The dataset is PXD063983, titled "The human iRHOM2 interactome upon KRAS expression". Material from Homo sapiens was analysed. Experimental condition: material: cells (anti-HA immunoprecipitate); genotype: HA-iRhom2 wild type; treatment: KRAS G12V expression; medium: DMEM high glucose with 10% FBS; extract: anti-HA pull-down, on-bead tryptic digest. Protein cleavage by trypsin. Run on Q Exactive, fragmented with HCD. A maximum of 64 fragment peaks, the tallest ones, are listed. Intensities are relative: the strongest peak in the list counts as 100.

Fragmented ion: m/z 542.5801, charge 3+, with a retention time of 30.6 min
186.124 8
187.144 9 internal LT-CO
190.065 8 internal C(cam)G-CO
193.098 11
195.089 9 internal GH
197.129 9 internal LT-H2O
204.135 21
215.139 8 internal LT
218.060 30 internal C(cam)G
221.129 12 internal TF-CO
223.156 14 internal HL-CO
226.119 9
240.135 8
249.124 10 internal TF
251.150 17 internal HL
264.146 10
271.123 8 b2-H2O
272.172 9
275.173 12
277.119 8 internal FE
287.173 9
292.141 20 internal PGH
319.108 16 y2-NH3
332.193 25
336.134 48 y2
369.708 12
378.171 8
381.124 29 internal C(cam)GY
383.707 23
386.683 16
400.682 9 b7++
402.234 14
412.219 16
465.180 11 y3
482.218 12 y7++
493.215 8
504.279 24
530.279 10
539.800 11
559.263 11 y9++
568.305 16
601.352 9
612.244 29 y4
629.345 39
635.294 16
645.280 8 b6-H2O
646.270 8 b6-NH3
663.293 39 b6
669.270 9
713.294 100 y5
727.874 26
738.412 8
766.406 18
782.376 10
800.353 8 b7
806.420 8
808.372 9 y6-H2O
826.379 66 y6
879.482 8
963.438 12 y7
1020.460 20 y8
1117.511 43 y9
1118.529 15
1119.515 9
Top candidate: KC(cam)GYPGHLTFEC(cam)R(cit)
Reliability: about even, 50%
Measured neutral mass: 1624.718 Da